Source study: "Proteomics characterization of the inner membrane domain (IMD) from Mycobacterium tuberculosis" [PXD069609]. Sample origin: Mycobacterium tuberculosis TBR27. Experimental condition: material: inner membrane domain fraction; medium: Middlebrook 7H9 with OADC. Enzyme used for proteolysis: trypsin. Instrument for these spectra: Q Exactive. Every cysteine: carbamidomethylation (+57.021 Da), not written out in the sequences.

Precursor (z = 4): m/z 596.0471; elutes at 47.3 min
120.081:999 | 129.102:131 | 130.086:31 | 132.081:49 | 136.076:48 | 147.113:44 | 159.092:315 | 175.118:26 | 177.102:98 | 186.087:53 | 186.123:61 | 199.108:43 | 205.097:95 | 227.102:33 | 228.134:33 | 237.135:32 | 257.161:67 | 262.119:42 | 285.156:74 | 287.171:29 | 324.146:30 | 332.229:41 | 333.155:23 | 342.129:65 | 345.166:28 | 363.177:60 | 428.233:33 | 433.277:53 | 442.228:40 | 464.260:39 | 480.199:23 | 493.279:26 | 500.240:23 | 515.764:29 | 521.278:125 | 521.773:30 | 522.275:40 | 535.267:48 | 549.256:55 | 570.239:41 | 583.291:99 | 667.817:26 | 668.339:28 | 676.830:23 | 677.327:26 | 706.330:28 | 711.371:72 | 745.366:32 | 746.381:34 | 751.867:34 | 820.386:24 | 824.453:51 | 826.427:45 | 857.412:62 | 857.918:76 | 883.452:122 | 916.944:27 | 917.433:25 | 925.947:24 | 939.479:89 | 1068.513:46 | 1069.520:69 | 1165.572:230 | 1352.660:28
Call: FGGAVVHPQHWPEDLDYTGKK - confident, 99%
Modifications: none
Calculated monoisotopic mass: 2380.1600 Da
Share of listed intensity explained: 77%
Bond coverage: 15 of 20
Neutral mass: 2380.159 Da
What each peak is:
  120.081 immonium F
  129.102 y1-H2O+
  130.086 y1-NH3+
  136.076 immonium Y
  147.113 y1+
  159.092 immonium W
  177.102 a2+
  186.087 GGA internal
  186.123 GK internal
  199.108 PE-CO internal
  205.097 b2+
  227.102 PE internal
  228.134 GAV internal
  237.135 VH internal
  262.119 b3+
  285.156 GGAV internal
  287.171 TGK internal
  324.146 HW internal
  332.229 y3+
  333.155 b4+
  342.129 PED internal
  363.177 HPQ internal
  433.277 y4+
  500.240 HPQH internal
  515.764 b10++
  549.256 PQHW internal
  570.239 PEDLD internal
  583.291 y10++
  667.817 y11-NH3++
  711.371 y6+
  745.366 y20+++
  824.453 y7+
  857.412 y14++
  857.918 y14++ iso1
  916.944 y15-H2O++
  917.433 y15-NH3++
  925.947 y15++
  939.479 y8+
  1068.513 y9+
  1165.572 y10+